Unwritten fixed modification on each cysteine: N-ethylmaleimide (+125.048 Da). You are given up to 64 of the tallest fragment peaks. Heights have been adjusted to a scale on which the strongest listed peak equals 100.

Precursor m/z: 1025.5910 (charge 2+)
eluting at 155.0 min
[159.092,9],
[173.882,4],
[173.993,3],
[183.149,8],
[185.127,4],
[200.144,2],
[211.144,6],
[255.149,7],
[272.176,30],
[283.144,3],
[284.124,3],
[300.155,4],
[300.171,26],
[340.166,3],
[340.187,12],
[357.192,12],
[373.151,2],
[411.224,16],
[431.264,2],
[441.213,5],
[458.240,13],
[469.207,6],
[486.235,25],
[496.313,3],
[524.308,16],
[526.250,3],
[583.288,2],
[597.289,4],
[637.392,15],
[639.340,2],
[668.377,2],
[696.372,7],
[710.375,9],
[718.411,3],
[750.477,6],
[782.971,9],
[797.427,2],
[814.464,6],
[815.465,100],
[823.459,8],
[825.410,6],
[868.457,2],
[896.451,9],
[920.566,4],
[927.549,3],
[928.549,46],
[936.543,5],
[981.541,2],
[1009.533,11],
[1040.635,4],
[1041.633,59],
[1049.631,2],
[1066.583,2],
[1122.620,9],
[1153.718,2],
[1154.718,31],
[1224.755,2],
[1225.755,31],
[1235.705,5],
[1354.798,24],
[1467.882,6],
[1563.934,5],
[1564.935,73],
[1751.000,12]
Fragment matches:
* 185.127 = y1 +R[Label:13C(6)15N(4)]
* 431.264 = y3 +FV
* 718.411 = y6 +SSL
* 815.465 = y7 +P
* 928.549 = y8 +I
* 1041.633 = y9 +I
* 1154.718 = y10 +I
* 1225.755 = y11 +A
* 1354.798 = y12 +E
* 1467.882 = y13 +I
* 1564.935 = y14 +P
* 782.971 = y14 2+
* 1751.000 = y16 +GE
* 300.171 = b2 +WL
* 357.192 = b3 +G
* 486.235 = b4 +E
* 583.288 = b5 +P
* 696.372 = b6 +I
* 825.410 = b7 +E
* 896.451 = b8 +A
* 1009.533 = b9 +I
* 1122.620 = b10 +I
* 1235.705 = b11 +I
* 272.176 = a2
* 458.240 = a4
* 668.377 = a6
* 868.457 = a8
* 981.541 = a9
* 183.149 = int(PI-CO)
* 211.144 = int(PI)
* 284.124 = int(GEP)
* 300.155 = int(LGE)
* 340.187 = int(EPI)
* 411.224 = int(PIEA)
* 524.308 = int(PIEAI)
* 637.392 = int(PIEAII)
* 159.092 = Imm-W
Candidate peptides:
#1 WLGEPIEAIIIPSSLFVR[Label:13C(6)15N(4)] (0.99)
Molecular formula: C92[13C]6H154N18[15N]4O25; Calculated monoisotopic mass: 2049.1538 Da; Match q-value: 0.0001

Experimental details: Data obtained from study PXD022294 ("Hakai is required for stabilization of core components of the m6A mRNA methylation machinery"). The sample derives from Drosophila melanogaster. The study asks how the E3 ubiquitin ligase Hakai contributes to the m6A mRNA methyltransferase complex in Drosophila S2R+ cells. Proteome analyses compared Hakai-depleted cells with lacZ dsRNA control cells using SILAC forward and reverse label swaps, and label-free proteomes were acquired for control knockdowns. Conditions of this sample: strain: S2R+; material: cells; silac mix: Hakai knockdown (heavy) vs lacZ control knockdown (light), forward. Digest: trypsin. The fragmentation method was HCD, and the measurements were made on Q Exactive Plus.